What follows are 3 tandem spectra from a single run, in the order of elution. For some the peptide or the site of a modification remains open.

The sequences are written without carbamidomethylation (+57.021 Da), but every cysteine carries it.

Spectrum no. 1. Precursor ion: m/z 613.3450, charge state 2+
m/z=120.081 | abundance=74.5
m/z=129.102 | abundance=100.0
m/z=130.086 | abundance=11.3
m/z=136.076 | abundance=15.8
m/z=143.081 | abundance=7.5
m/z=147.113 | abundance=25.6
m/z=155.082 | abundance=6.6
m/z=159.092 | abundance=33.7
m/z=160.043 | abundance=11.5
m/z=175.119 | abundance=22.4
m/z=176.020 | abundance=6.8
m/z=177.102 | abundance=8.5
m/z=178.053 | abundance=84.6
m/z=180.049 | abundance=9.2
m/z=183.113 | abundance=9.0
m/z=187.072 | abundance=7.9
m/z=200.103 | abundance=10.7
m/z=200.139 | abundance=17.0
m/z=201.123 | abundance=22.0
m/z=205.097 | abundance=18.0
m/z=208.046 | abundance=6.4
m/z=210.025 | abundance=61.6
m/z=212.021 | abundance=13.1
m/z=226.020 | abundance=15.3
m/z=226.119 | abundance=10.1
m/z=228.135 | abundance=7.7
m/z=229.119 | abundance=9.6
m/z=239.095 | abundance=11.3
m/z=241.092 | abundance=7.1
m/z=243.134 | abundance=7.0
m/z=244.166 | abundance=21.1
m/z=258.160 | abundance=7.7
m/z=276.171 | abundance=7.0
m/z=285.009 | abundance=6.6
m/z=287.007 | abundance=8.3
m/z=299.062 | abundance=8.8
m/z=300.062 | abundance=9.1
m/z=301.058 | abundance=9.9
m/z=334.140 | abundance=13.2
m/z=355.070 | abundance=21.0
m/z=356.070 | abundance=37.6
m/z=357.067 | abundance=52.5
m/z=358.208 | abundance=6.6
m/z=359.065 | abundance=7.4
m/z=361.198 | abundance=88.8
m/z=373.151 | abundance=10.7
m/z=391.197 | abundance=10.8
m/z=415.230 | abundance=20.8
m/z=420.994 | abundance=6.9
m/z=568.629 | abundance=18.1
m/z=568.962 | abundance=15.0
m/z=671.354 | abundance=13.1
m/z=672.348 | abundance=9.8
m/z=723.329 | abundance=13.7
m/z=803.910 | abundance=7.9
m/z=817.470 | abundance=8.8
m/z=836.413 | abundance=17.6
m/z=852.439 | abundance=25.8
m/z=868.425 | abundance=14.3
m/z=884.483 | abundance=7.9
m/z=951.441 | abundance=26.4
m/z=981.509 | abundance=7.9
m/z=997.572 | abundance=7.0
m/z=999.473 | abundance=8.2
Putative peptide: EVLEQLVGPNK
ID confidence: probable, 90%
Alternatives: n/a
PTMs: none | Chemical formula: C54H92N14O18 | Precursor error: +3.3 ppm | Taxon: Homo sapiens | Observed mass: 1224.675 Da
Ions assigned:
m/z=120.081 | abundance=74.5 | annotation=?
m/z=129.102 | abundance=100.0 | annotation=y(1)-H2O
m/z=130.086 | abundance=11.3 | annotation=y(1)-NH3
m/z=136.076 | abundance=15.8 | annotation=?
m/z=143.081 | abundance=7.5 | annotation=?
m/z=147.113 | abundance=25.6 | annotation=y(1)
m/z=155.082 | abundance=6.6 | annotation=?
m/z=159.092 | abundance=33.7 | annotation=?
m/z=160.043 | abundance=11.5 | annotation=?
m/z=175.119 | abundance=22.4 | annotation=?
m/z=176.020 | abundance=6.8 | annotation=?
m/z=177.102 | abundance=8.5 | annotation=?
m/z=178.053 | abundance=84.6 | annotation=?
m/z=180.049 | abundance=9.2 | annotation=?
m/z=183.113 | abundance=9.0 | annotation=?
m/z=187.072 | abundance=7.9 | annotation=?
m/z=200.103 | abundance=10.7 | annotation=?
m/z=200.139 | abundance=17.0 | annotation=?
m/z=201.123 | abundance=22.0 | annotation=a(2)
m/z=205.097 | abundance=18.0 | annotation=?
m/z=208.046 | abundance=6.4 | annotation=?
m/z=210.025 | abundance=61.6 | annotation=?
m/z=212.021 | abundance=13.1 | annotation=?
m/z=226.020 | abundance=15.3 | annotation=?
m/z=226.119 | abundance=10.1 | annotation=?
m/z=228.135 | abundance=7.7 | annotation=?
m/z=229.119 | abundance=9.6 | annotation=b(2)
m/z=239.095 | abundance=11.3 | annotation=?
m/z=241.092 | abundance=7.1 | annotation=?
m/z=243.134 | abundance=7.0 | annotation=?
m/z=244.166 | abundance=21.1 | annotation=?
m/z=258.160 | abundance=7.7 | annotation=?
m/z=276.171 | abundance=7.0 | annotation=?
m/z=285.009 | abundance=6.6 | annotation=?
m/z=287.007 | abundance=8.3 | annotation=?
m/z=299.062 | abundance=8.8 | annotation=?
m/z=300.062 | abundance=9.1 | annotation=?
m/z=301.058 | abundance=9.9 | annotation=?
m/z=334.140 | abundance=13.2 | annotation=?
m/z=355.070 | abundance=21.0 | annotation=?
m/z=356.070 | abundance=37.6 | annotation=?
m/z=357.067 | abundance=52.5 | annotation=?
m/z=358.208 | abundance=6.6 | annotation=y(3)
m/z=359.065 | abundance=7.4 | annotation=?
m/z=361.198 | abundance=88.8 | annotation=?
m/z=373.151 | abundance=10.7 | annotation=?
m/z=391.197 | abundance=10.8 | annotation=?
m/z=415.230 | abundance=20.8 | annotation=y(4)
m/z=420.994 | abundance=6.9 | annotation=?
m/z=568.629 | abundance=18.1 | annotation=?
m/z=568.962 | abundance=15.0 | annotation=?
m/z=671.354 | abundance=13.1 | annotation=?
m/z=672.348 | abundance=9.8 | annotation=?
m/z=723.329 | abundance=13.7 | annotation=?
m/z=803.910 | abundance=7.9 | annotation=?
m/z=817.470 | abundance=8.8 | annotation=?
m/z=836.413 | abundance=17.6 | annotation=?
m/z=852.439 | abundance=25.8 | annotation=?
m/z=868.425 | abundance=14.3 | annotation=?
m/z=884.483 | abundance=7.9 | annotation=y(8)
m/z=951.441 | abundance=26.4 | annotation=?
m/z=981.509 | abundance=7.9 | annotation=?
m/z=997.572 | abundance=7.0 | annotation=y(9)
m/z=999.473 | abundance=8.2 | annotation=?
Apparently also in the isolation window: FKDLGEENFK/2 at m/z 613.81, with b(2) 276.171, b(3) 391.197, y(6) 723.329, y(7) 836.413, y(8) 951.441

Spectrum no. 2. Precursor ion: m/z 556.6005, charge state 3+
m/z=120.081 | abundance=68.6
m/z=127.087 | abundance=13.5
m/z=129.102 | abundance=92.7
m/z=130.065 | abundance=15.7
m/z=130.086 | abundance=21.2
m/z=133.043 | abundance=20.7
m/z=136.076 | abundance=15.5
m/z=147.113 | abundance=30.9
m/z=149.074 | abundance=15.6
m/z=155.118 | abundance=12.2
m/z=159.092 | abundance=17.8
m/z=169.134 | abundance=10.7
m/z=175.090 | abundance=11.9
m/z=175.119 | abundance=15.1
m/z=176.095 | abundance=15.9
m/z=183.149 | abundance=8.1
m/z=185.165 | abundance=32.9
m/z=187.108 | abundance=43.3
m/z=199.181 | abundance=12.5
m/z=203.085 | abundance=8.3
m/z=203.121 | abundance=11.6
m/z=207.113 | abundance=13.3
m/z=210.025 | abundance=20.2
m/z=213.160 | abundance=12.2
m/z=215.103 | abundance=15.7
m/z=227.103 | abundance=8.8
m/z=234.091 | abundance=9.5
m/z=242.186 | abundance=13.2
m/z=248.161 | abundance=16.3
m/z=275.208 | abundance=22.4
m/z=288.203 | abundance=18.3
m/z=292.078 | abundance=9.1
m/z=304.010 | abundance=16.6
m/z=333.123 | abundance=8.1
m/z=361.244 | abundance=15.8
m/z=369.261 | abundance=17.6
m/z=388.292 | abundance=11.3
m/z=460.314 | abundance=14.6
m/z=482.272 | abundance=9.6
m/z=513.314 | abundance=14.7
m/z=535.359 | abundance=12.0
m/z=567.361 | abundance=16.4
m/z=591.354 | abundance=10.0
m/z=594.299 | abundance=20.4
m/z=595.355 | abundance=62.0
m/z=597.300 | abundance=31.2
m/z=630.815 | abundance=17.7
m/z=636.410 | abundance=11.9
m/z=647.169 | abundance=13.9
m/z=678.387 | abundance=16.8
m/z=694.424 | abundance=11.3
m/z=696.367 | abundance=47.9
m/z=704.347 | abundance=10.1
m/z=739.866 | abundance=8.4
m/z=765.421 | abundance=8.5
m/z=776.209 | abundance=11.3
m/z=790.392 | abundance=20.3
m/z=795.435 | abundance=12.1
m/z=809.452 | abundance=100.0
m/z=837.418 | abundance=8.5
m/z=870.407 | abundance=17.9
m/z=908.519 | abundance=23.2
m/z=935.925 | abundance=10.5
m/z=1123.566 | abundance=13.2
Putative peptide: AMLDWAEGSLYQQR
ID confidence: possible, 60%
Alternatives: n/a
Observed mass: 1666.780 Da
Ions assigned:
m/z=120.081 | abundance=68.6 | annotation=?
m/z=127.087 | abundance=13.5 | annotation=?
m/z=129.102 | abundance=92.7 | annotation=?
m/z=130.065 | abundance=15.7 | annotation=?
m/z=130.086 | abundance=21.2 | annotation=?
m/z=133.043 | abundance=20.7 | annotation=?
m/z=136.076 | abundance=15.5 | annotation=imm Y
m/z=147.113 | abundance=30.9 | annotation=?
m/z=149.074 | abundance=15.6 | annotation=?
m/z=155.118 | abundance=12.2 | annotation=?
m/z=159.092 | abundance=17.8 | annotation=imm W
m/z=169.134 | abundance=10.7 | annotation=?
m/z=175.090 | abundance=11.9 | annotation=a(2)
m/z=175.119 | abundance=15.1 | annotation=y(1)
m/z=176.095 | abundance=15.9 | annotation=?
m/z=183.149 | abundance=8.1 | annotation=?
m/z=185.165 | abundance=32.9 | annotation=?
m/z=187.108 | abundance=43.3 | annotation=?
m/z=199.181 | abundance=12.5 | annotation=?
m/z=203.085 | abundance=8.3 | annotation=b(2)
m/z=203.121 | abundance=11.6 | annotation=?
m/z=207.113 | abundance=13.3 | annotation=?
m/z=210.025 | abundance=20.2 | annotation=?
m/z=213.160 | abundance=12.2 | annotation=?
m/z=215.103 | abundance=15.7 | annotation=?
m/z=227.103 | abundance=8.8 | annotation=?
m/z=234.091 | abundance=9.5 | annotation=?
m/z=242.186 | abundance=13.2 | annotation=?
m/z=248.161 | abundance=16.3 | annotation=?
m/z=275.208 | abundance=22.4 | annotation=?
m/z=288.203 | abundance=18.3 | annotation=?
m/z=292.078 | abundance=9.1 | annotation=?
m/z=304.010 | abundance=16.6 | annotation=?
m/z=333.123 | abundance=8.1 | annotation=?
m/z=361.244 | abundance=15.8 | annotation=?
m/z=369.261 | abundance=17.6 | annotation=?
m/z=388.292 | abundance=11.3 | annotation=?
m/z=460.314 | abundance=14.6 | annotation=?
m/z=482.272 | abundance=9.6 | annotation=?
m/z=513.314 | abundance=14.7 | annotation=?
m/z=535.359 | abundance=12.0 | annotation=?
m/z=567.361 | abundance=16.4 | annotation=?
m/z=591.354 | abundance=10.0 | annotation=?
m/z=594.299 | abundance=20.4 | annotation=y(4)
m/z=595.355 | abundance=62.0 | annotation=?
m/z=597.300 | abundance=31.2 | annotation=?
m/z=630.815 | abundance=17.7 | annotation=?
m/z=636.410 | abundance=11.9 | annotation=?
m/z=647.169 | abundance=13.9 | annotation=?
m/z=678.387 | abundance=16.8 | annotation=?
m/z=694.424 | abundance=11.3 | annotation=?
m/z=696.367 | abundance=47.9 | annotation=?
m/z=704.347 | abundance=10.1 | annotation=?
m/z=739.866 | abundance=8.4 | annotation=?
m/z=765.421 | abundance=8.5 | annotation=?
m/z=776.209 | abundance=11.3 | annotation=?
m/z=790.392 | abundance=20.3 | annotation=?
m/z=795.435 | abundance=12.1 | annotation=?
m/z=809.452 | abundance=100.0 | annotation=?
m/z=837.418 | abundance=8.5 | annotation=?
m/z=870.407 | abundance=17.9 | annotation=?
m/z=908.519 | abundance=23.2 | annotation=?
m/z=935.925 | abundance=10.5 | annotation=?
m/z=1123.566 | abundance=13.2 | annotation=?
Apparently also in the isolation window: LVRPEVDVMCTAFHDNEETFLKK/5 at m/z 556.48, with y(1) 147.113, b(2) 213.160, y(2) 275.208, b(3) 369.261, y(3) 388.292, y(4) 535.359, b(5) 595.355, y(5) 636.410, b(6) 694.424, b(7) 809.452, b(8) 908.519, y(9) 1123.566

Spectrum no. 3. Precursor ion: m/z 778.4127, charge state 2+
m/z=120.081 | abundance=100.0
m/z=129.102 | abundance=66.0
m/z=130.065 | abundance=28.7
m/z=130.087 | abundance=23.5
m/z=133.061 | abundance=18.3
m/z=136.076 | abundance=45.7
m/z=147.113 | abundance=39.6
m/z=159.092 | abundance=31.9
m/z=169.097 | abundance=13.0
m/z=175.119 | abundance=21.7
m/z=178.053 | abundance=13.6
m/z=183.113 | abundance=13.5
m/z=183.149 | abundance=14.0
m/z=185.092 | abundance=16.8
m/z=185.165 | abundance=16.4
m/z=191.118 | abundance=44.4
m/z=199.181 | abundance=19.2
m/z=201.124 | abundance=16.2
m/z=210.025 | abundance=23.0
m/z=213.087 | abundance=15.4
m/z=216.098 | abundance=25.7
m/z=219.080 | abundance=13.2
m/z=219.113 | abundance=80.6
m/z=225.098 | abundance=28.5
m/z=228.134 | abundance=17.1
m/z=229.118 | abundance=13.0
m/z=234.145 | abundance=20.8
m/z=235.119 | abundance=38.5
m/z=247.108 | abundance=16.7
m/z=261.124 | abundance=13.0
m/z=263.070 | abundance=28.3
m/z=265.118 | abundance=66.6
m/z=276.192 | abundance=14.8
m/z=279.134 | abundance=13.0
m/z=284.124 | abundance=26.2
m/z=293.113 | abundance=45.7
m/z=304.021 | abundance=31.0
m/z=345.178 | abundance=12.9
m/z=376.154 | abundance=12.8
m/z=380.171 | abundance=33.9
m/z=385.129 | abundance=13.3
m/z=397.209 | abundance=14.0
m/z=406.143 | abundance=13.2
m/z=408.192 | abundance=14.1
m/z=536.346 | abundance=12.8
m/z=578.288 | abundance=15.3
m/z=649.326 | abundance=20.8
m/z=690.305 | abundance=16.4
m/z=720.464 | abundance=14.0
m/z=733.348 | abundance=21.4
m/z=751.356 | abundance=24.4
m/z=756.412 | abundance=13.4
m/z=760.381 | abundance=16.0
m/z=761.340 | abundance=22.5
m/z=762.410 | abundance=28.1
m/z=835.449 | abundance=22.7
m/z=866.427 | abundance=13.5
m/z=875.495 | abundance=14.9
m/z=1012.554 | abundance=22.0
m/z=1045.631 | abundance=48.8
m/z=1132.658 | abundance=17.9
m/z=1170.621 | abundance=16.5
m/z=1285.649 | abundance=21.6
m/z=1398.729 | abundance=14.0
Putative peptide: EYMSPDIALLYLK
ID confidence: confident, 99%
Alternatives: n/a
PTMs: none | Chemical formula: C73H114N14O21S | Precursor error: +6.7 ppm | Taxon: Homo sapiens | Observed mass: 1554.811 Da
Ions assigned:
m/z=120.081 | abundance=100.0 | annotation=?
m/z=129.102 | abundance=66.0 | annotation=y(1)-H2O
m/z=130.065 | abundance=28.7 | annotation=?
m/z=130.087 | abundance=23.5 | annotation=y(1)-NH3
m/z=133.061 | abundance=18.3 | annotation=?
m/z=136.076 | abundance=45.7 | annotation=imm Y
m/z=147.113 | abundance=39.6 | annotation=y(1)
m/z=159.092 | abundance=31.9 | annotation=?
m/z=169.097 | abundance=13.0 | annotation=?
m/z=175.119 | abundance=21.7 | annotation=?
m/z=178.053 | abundance=13.6 | annotation=?
m/z=183.113 | abundance=13.5 | annotation=?
m/z=183.149 | abundance=14.0 | annotation=?
m/z=185.092 | abundance=16.8 | annotation=?
m/z=185.165 | abundance=16.4 | annotation=?
m/z=191.118 | abundance=44.4 | annotation=?
m/z=199.181 | abundance=19.2 | annotation=?
m/z=201.124 | abundance=16.2 | annotation=?
m/z=210.025 | abundance=23.0 | annotation=?
m/z=213.087 | abundance=15.4 | annotation=?
m/z=216.098 | abundance=25.7 | annotation=?
m/z=219.080 | abundance=13.2 | annotation=?
m/z=219.113 | abundance=80.6 | annotation=?
m/z=225.098 | abundance=28.5 | annotation=?
m/z=228.134 | abundance=17.1 | annotation=?
m/z=229.118 | abundance=13.0 | annotation=?
m/z=234.145 | abundance=20.8 | annotation=?
m/z=235.119 | abundance=38.5 | annotation=?
m/z=247.108 | abundance=16.7 | annotation=?
m/z=261.124 | abundance=13.0 | annotation=?
m/z=263.070 | abundance=28.3 | annotation=?
m/z=265.118 | abundance=66.6 | annotation=a(2)
m/z=276.192 | abundance=14.8 | annotation=?
m/z=279.134 | abundance=13.0 | annotation=?
m/z=284.124 | abundance=26.2 | annotation=?
m/z=293.113 | abundance=45.7 | annotation=b(2)
m/z=304.021 | abundance=31.0 | annotation=?
m/z=345.178 | abundance=12.9 | annotation=?
m/z=376.154 | abundance=12.8 | annotation=?
m/z=380.171 | abundance=33.9 | annotation=?
m/z=385.129 | abundance=13.3 | annotation=?
m/z=397.209 | abundance=14.0 | annotation=int. PDIA
m/z=406.143 | abundance=13.2 | annotation=b(3)-H2O
m/z=408.192 | abundance=14.1 | annotation=?
m/z=536.346 | abundance=12.8 | annotation=y(4)
m/z=578.288 | abundance=15.3 | annotation=?
m/z=649.326 | abundance=20.8 | annotation=?
m/z=690.305 | abundance=16.4 | annotation=?
m/z=720.464 | abundance=14.0 | annotation=y(6)
m/z=733.348 | abundance=21.4 | annotation=?
m/z=751.356 | abundance=24.4 | annotation=?
m/z=756.412 | abundance=13.4 | annotation=?
m/z=760.381 | abundance=16.0 | annotation=?
m/z=761.340 | abundance=22.5 | annotation=?
m/z=762.410 | abundance=28.1 | annotation=?
m/z=835.449 | abundance=22.7 | annotation=?
m/z=866.427 | abundance=13.5 | annotation=?
m/z=875.495 | abundance=14.9 | annotation=?
m/z=1012.554 | abundance=22.0 | annotation=?
m/z=1045.631 | abundance=48.8 | annotation=y(9)
m/z=1132.658 | abundance=17.9 | annotation=y(10)
m/z=1170.621 | abundance=16.5 | annotation=?
m/z=1285.649 | abundance=21.6 | annotation=?
m/z=1398.729 | abundance=14.0 | annotation=?

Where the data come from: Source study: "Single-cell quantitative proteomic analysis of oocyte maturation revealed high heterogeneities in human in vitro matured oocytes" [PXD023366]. The biological source of the sample is Homo sapiens. The sample: material: oocyte (single cell); time: germinal vesicle stage; treatment: none (immature). Protease used: trypsin. MS instrument: Q Exactive HF | fragmentation: HCD.